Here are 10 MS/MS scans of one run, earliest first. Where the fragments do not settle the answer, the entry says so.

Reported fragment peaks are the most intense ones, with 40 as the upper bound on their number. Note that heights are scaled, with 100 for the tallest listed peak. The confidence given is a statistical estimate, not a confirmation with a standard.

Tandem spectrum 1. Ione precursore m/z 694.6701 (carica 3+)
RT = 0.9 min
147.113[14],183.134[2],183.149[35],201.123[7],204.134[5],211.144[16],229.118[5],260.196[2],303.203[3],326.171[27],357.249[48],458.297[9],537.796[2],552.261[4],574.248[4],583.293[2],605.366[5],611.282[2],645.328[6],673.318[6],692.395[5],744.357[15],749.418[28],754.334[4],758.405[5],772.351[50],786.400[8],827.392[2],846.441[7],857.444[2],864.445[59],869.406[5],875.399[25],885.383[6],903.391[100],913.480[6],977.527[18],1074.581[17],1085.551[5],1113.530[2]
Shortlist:
* ELMHEGYM(ox)PLDGSFTPIK picked at isotope +1 (favoured, 65%)
* ELM(ox)HEGYMPLDGSFTPIK picked at isotope +1 (outside chance, 25%)
Precursor neutral mass: 2080.988 Da (M+1 peak)
Interpreted peaks for the first candidate:
147.113[14] "y1",183.134[2] "?",183.149[35] "?",201.123[7] "?",204.134[5] "?",211.144[16] "?",229.118[5] "?",260.196[2] "y2",303.203[3] "?",326.171[27] "PLD internal",357.249[48] "y3",458.297[9] "y4",537.796[2] "y10++",552.261[4] "?",574.248[4] "?",583.293[2] "?",605.366[5] "y5",611.282[2] "?",645.328[6] "?",673.318[6] "?",692.395[5] "y6",744.357[15] "?",749.418[28] "y7",754.334[4] "?",758.405[5] "?",772.351[50] "?",786.400[8] "?",827.392[2] "?",846.441[7] "y8-H2O",857.444[2] "?",864.445[59] "y8",869.406[5] "?",875.399[25] "?",885.383[6] "?",903.391[100] "?",913.480[6] "?",977.527[18] "y9",1074.581[17] "y10",1085.551[5] "?",1113.530[2] "?"

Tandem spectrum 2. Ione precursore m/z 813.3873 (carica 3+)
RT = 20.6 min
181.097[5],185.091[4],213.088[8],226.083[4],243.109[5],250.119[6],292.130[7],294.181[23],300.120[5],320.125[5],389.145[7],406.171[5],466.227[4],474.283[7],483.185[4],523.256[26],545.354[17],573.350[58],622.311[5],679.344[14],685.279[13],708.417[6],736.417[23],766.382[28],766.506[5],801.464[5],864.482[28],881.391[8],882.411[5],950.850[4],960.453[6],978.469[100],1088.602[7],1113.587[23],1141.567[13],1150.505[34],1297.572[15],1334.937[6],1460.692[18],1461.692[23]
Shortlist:
* R(me)FGVVYQNYFGDPDSGVGGDFK (probable, 85%)
Precursor error: +2.5 ppm
Precursor neutral mass: 2437.140 Da
Stretches of unproven order: R1-V4, N8-Y9, G11-D12, G19-D20, F21-K22
Interpreted peaks:
181.097[5] "?",185.091[4] "DP-CO internal",213.088[8] "DP internal",226.083[4] "?",243.109[5] "QN internal",250.119[6] "?",292.130[7] "YQ internal",294.181[23] "y2",300.120[5] "PDS internal",320.125[5] "FGD internal",389.145[7] "?",406.171[5] "YQN internal",466.227[4] "y4",474.283[7] "b4",483.185[4] "YFGD internal",523.256[26] "y5",545.354[17] "a5",573.350[58] "b5",622.311[5] "y6",679.344[14] "y7",685.279[13] "?",708.417[6] "a6",736.417[23] "b6",766.382[28] "y8",766.506[5] "?",801.464[5] "?",864.482[28] "b7",881.391[8] "y9",882.411[5] "?",950.850[4] "?",960.453[6] "y10-H2O",978.469[100] "y10",1088.602[7] "?",1113.587[23] "a9",1141.567[13] "b9",1150.505[34] "y12",1297.572[15] "y13",1334.937[6] "?",1460.692[18] "b12",1461.692[23] "b12 isotope"

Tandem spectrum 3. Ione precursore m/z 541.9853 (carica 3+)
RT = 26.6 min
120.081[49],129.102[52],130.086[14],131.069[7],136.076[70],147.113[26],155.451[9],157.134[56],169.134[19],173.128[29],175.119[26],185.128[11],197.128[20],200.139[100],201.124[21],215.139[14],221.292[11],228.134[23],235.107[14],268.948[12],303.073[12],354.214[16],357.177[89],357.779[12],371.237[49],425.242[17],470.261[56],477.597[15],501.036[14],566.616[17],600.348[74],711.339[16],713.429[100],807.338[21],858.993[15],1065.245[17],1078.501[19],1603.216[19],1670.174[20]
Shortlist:
* (cam)-AVELLSLQLTQPVR (favoured, 75%)
Precursor neutral mass: 1622.934 Da
Interpreted peaks:
120.081[49] "?",129.102[52] "?",130.086[14] "?",131.069[7] "?",136.076[70] "?",147.113[26] "?",155.451[9] "?",157.134[56] "?",169.134[19] "PV-CO internal",173.128[29] "LS-CO internal",175.119[26] "y1",185.128[11] "?",197.128[20] "PV internal",200.139[100] "a2",201.124[21] "LS internal",215.139[14] "LT internal",221.292[11] "?",228.134[23] "b2",235.107[14] "?",268.948[12] "?",303.073[12] "?",354.214[16] "y3-NH3",357.177[89] "b3",357.779[12] "?",371.237[49] "y3",425.242[17] "?",470.261[56] "b4",477.597[15] "?",501.036[14] "?",566.616[17] "?",600.348[74] "y5",711.339[16] "?",713.429[100] "y6",807.338[21] "?",858.993[15] "?",1065.245[17] "?",1078.501[19] "?",1603.216[19] "?",1670.174[20] "?"

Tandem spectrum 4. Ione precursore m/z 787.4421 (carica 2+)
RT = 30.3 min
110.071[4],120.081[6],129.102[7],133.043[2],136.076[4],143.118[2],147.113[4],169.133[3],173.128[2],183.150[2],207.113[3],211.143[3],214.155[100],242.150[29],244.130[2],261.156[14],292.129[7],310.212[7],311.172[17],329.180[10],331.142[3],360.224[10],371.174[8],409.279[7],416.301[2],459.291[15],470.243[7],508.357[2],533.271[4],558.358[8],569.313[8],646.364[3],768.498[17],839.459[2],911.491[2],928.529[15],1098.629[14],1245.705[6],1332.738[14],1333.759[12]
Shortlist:
* (cam)-ALSFGIC(cam)PIVVVNK (favoured, 65%)
Precursor neutral mass: 1572.870 Da
Interpreted peaks:
110.071[4] "?",120.081[6] "imm(F)",129.102[7] "y1-H2O",133.043[2] "imm(C(cam))",136.076[4] "?",143.118[2] "?",147.113[4] "y1",169.133[3] "?",173.128[2] "?",183.150[2] "PI-CO internal",207.113[3] "?",211.143[3] "PI internal",214.155[100] "a2",242.150[29] "b2",244.130[2] "y2-NH3",261.156[14] "y2",292.129[7] "SFG internal",310.212[7] "PIV internal",311.172[17] "b3-H2O",329.180[10] "b3",331.142[3] "GIC(cam) internal",360.224[10] "y3",371.174[8] "IC(cam)P internal",409.279[7] "PIVV internal",416.301[2] "?",459.291[15] "y4",470.243[7] "C(cam)PIV internal",508.357[2] "?",533.271[4] "b5",558.358[8] "y5",569.313[8] "?",646.364[3] "b6",768.498[17] "y7",839.459[2] "?",911.491[2] "y8-NH3",928.529[15] "y8",1098.629[14] "y10",1245.705[6] "y11",1332.738[14] "y12",1333.759[12] "?"

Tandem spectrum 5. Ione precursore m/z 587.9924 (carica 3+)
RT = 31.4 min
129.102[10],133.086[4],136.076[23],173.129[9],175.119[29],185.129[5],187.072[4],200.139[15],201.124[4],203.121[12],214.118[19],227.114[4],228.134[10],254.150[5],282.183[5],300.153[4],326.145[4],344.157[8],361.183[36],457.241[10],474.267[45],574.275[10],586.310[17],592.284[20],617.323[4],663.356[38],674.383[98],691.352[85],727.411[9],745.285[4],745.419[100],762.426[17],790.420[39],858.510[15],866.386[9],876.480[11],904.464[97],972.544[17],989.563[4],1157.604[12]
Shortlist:
* (cam)-SRFGSVVNIASIIGER (uncertain, 45%)
Precursor neutral mass: 1760.955 Da
Interpreted peaks:
129.102[10] "?",133.086[4] "?",136.076[23] "?",173.129[9] "SI-CO internal",175.119[29] "y1",185.129[5] "IA internal",187.072[4] "GE internal",200.139[15] "NI-CO internal",201.124[4] "SI internal",203.121[12] "?",214.118[19] "VN internal",227.114[4] "?",228.134[10] "NI internal",254.150[5] "?",282.183[5] "?",300.153[4] "IGE internal",326.145[4] "?",344.157[8] "y3-NH3",361.183[36] "y3",457.241[10] "y4-NH3",474.267[45] "y4",574.275[10] "b5-H2O",586.310[17] "?",592.284[20] "b5",617.323[4] "?",663.356[38] "a6",674.383[98] "y6",691.352[85] "b6",727.411[9] "y7-H2O",745.285[4] "?",745.419[100] "y7",762.426[17] "a7",790.420[39] "b7",858.510[15] "y8",866.386[9] "?",876.480[11] "?",904.464[97] "b8",972.544[17] "y9",989.563[4] "?",1157.604[12] "b11-H2O"

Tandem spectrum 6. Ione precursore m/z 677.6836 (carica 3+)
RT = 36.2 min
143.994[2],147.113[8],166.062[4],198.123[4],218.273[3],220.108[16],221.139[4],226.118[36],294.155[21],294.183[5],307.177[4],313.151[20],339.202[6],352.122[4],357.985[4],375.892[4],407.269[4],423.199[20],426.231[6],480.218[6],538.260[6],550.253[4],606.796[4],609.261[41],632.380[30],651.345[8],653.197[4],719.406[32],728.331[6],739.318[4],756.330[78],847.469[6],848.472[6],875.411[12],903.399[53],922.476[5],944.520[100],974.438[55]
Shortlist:
* (cam)-VHEGEFFALPQSPQLFK (favoured, 70%)
Precursor neutral mass: 2030.029 Da
Interpreted peaks:
143.994[2] "?",147.113[8] "y1",166.062[4] "?",198.123[4] "PQ-CO internal",218.273[3] "?",220.108[16] "?",221.139[4] "?",226.118[36] "PQ internal",294.155[21] "b2",294.183[5] "y2",307.177[4] "?",313.151[20] "PQS internal",339.202[6] "LPQ internal",352.122[4] "?",357.985[4] "?",375.892[4] "?",407.269[4] "y3",423.199[20] "b3",426.231[6] "LPQS internal",480.218[6] "b4",538.260[6] "PQSPQ internal",550.253[4] "?",606.796[4] "?",609.261[41] "b5",632.380[30] "y5",651.345[8] "PQSPQL internal",653.197[4] "?",719.406[32] "y6",728.331[6] "?",739.318[4] "?",756.330[78] "b6",847.469[6] "y7",848.472[6] "y7 isotope",875.411[12] "a7",903.399[53] "b7",922.476[5] "?",944.520[100] "y8",974.438[55] "b8"

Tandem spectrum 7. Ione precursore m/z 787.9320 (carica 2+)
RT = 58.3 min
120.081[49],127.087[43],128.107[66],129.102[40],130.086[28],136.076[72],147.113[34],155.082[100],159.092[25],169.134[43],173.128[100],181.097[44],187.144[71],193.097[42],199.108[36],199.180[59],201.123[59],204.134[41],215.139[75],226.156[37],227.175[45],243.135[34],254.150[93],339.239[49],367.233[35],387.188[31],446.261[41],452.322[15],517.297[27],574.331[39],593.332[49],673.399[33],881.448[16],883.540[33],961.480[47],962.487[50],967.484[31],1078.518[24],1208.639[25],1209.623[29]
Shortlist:
* GPVLLQSTWFLE(cam)K (favoured, 75%)
Precursor neutral mass: 1573.849 Da
Interpreted peaks:
120.081[49] "imm(F)",127.087[43] "a2",128.107[66] "?",129.102[40] "y1-H2O",130.086[28] "y1-NH3",136.076[72] "?",147.113[34] "y1",155.082[100] "b2",159.092[25] "imm(W)",169.134[43] "?",173.128[100] "?",181.097[44] "?",187.144[71] "?",193.097[42] "?",199.108[36] "?",199.180[59] "?",201.123[59] "?",204.134[41] "?",215.139[75] "?",226.156[37] "a3",227.175[45] "?",243.135[34] "?",254.150[93] "b3",339.239[49] "a4",367.233[35] "b4",387.188[31] "?",446.261[41] "y3",452.322[15] "?",517.297[27] "?",574.331[39] "?",593.332[49] "y4",673.399[33] "?",881.448[16] "?",883.540[33] "?",961.480[47] "?",962.487[50] "?",967.484[31] "y7",1078.518[24] "y8-NH3",1208.639[25] "y9",1209.623[29] "?"

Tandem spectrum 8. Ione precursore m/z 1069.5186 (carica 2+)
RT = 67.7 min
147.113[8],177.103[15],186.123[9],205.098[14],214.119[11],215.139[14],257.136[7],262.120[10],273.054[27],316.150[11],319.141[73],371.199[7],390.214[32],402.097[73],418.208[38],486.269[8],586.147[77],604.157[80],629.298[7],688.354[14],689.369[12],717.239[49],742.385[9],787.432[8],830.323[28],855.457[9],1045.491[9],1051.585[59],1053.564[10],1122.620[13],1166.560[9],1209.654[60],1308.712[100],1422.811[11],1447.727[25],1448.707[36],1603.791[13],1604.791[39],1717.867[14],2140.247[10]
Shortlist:
* C(pyrocam)EESDLIVSAPVLLEEHSK (favoured, 75%)
Precursor neutral mass: 2137.023 Da
Interpreted peaks:
147.113[8] "y1",177.103[15] "?",186.123[9] "?",205.098[14] "?",214.119[11] "?",215.139[14] "?",257.136[7] "?",262.120[10] "?",273.054[27] "b2",316.150[11] "SDL internal",319.141[73] "?",371.199[7] "y3",390.214[32] "?",402.097[73] "b3",418.208[38] "?",486.269[8] "?",586.147[77] "b5-H2O",604.157[80] "b5",629.298[7] "y5",688.354[14] "?",689.369[12] "?",717.239[49] "b6",742.385[9] "y6",787.432[8] "?",830.323[28] "b7",855.457[9] "y7",1045.491[9] "?",1051.585[59] "y9",1053.564[10] "?",1122.620[13] "y10",1166.560[9] "?",1209.654[60] "y11",1308.712[100] "y12",1422.811[11] "?",1447.727[25] "?",1448.707[36] "?",1603.791[13] "?",1604.791[39] "?",1717.867[14] "?",2140.247[10] "?"

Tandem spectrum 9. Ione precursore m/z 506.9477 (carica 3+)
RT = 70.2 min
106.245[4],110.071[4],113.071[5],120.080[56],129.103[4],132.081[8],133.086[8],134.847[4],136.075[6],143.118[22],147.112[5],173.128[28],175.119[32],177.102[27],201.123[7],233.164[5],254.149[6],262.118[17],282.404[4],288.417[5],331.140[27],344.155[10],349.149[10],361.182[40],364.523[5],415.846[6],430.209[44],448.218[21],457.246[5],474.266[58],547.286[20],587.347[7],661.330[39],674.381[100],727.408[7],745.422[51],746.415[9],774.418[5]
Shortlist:
* (cam)-FGSVVNIASIIGER (favoured, 75%)
Precursor neutral mass: 1517.821 Da
Interpreted peaks:
106.245[4] "?",110.071[4] "?",113.071[5] "?",120.080[56] "imm(F)",129.103[4] "?",132.081[8] "?",133.086[8] "?",134.847[4] "?",136.075[6] "?",143.118[22] "?",147.112[5] "?",173.128[28] "SI-CO internal",175.119[32] "y1",177.102[27] "a1",201.123[7] "SI internal",233.164[5] "?",254.149[6] "?",262.118[17] "b2",282.404[4] "?",288.417[5] "?",331.140[27] "b3-H2O",344.155[10] "y3-NH3",349.149[10] "b3",361.182[40] "y3",364.523[5] "?",415.846[6] "?",430.209[44] "b4-H2O",448.218[21] "b4",457.246[5] "?",474.266[58] "y4",547.286[20] "b5",587.347[7] "y5",661.330[39] "b6",674.381[100] "y6",727.408[7] "y7-H2O",745.422[51] "y7",746.415[9] "a7",774.418[5] "b7"

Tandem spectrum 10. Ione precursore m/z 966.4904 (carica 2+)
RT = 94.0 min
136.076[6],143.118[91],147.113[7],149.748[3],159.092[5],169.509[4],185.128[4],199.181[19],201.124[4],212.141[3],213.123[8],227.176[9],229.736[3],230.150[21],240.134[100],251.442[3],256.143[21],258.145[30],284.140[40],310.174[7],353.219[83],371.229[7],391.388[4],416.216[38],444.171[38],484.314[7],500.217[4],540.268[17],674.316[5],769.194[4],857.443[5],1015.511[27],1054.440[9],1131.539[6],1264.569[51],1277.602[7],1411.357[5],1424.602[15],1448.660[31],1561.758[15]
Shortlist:
* (cam)-ISLIGNFDGTGFLTEYK (favoured, 70%)
Precursor neutral mass: 1930.966 Da
Interpreted peaks:
136.076[6] "imm(Y)",143.118[91] "a1",147.113[7] "y1",149.748[3] "?",159.092[5] "?",169.509[4] "?",185.128[4] "?",199.181[19] "LI-CO internal",201.124[4] "SL internal",212.141[3] "?",213.123[8] "?",227.176[9] "LI internal",229.736[3] "?",230.150[21] "a2",240.134[100] "b2-H2O",251.442[3] "?",256.143[21] "?",258.145[30] "b2",284.140[40] "?",310.174[7] "y2",353.219[83] "b3-H2O",371.229[7] "b3",391.388[4] "?",416.216[38] "?",444.171[38] "?",484.314[7] "b4",500.217[4] "?",540.268[17] "y4",674.316[5] "?",769.194[4] "?",857.443[5] "y7",1015.511[27] "y9",1054.440[9] "?",1131.539[6] "?",1264.569[51] "?",1277.602[7] "y11",1411.357[5] "?",1424.602[15] "?",1448.660[31] "y13",1561.758[15] "y14"

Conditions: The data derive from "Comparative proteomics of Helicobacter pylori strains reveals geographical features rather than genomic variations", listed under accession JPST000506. Digested with trypsin.